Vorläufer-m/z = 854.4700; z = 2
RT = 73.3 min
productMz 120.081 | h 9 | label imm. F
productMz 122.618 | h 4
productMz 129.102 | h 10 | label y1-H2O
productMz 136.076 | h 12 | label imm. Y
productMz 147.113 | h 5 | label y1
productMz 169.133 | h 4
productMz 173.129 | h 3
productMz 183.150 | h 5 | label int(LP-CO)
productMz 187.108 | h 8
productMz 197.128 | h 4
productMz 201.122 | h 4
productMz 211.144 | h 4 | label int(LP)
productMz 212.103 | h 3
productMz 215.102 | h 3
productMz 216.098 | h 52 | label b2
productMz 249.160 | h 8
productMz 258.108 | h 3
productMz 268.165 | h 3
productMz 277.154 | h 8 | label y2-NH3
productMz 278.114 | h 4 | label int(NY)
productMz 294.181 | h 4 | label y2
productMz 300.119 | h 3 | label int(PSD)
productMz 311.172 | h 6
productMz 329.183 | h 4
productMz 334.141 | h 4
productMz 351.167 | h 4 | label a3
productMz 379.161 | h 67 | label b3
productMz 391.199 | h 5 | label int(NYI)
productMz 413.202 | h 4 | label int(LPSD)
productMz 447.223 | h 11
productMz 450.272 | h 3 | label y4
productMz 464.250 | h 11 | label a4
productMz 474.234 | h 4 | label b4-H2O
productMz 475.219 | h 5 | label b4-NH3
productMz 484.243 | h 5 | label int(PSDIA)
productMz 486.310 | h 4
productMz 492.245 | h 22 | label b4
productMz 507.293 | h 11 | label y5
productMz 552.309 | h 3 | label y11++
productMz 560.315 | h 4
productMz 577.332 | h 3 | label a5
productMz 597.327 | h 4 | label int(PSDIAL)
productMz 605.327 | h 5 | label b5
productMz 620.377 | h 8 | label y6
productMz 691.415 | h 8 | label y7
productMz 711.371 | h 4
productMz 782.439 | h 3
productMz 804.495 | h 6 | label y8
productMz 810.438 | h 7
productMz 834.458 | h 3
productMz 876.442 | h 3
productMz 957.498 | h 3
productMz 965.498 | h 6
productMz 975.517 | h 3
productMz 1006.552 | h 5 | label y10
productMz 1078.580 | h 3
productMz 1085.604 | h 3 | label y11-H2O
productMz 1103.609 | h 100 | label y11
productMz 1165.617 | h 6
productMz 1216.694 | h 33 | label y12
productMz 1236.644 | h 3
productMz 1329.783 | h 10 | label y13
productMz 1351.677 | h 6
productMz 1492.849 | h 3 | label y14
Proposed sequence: TNYILPSDIALGGVFK 0.99
Chemical formula: C80H126N18O23
Share of listed intensity explained: 77%
Bond coverage: 12 of 15
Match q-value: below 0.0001
Likely co-fragmented peptide: EAGVDASLMESLGTSIK (2+), giving 258.108 (b3), 834.458 (y8), 965.498 (y9), 1078.580 (y10), 1165.617 (y11), 1236.644 (y12), 1351.677 (y13)

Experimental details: Species sampled: Maribacter sp. MAR_2009_72. The study asks how particle-associated Maribacter strains degrade laminarin without a canonical polysaccharide utilization locus. Maribacter sp. MAR_2009_72 was grown on limiting casamino acids alone or with added laminarin, glucose or galactose, in triplicate cultures, and whole-cell proteomes were compared. Recorded for this sample: strain: MAR_2009_72 (DSM 29384); material: cells; medium: HaHa_100V with 0.3 g/L casamino acids; treatment: galactose; dose: 2 g/L; time: harvest at OD600 0.25. The protein sample was treated with trypsin for digestion. Tandem mass spectra were obtained on Q Exactive HF by means of HCD fragmentation.